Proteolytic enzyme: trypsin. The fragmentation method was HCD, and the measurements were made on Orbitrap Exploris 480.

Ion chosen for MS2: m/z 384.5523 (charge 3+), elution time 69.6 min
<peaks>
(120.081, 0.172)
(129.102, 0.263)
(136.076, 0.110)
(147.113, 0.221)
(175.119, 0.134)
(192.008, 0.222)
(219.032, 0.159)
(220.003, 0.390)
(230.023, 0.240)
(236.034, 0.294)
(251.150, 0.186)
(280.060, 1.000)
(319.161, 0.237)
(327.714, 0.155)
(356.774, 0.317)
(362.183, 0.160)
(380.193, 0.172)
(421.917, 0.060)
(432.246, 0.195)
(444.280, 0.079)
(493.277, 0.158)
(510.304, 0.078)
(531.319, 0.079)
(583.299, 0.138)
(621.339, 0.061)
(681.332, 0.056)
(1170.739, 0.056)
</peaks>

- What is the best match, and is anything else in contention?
  HIEIQVLGDK
Probability: 99%

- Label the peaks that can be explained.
  y1-H2O 129.102, y3 319.161, y1 147.113, y4 432.246, b2 251.150, b3 380.193, b3-H2O 362.183, b4 493.277, y5 531.319, b5 621.339

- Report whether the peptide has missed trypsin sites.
  None present.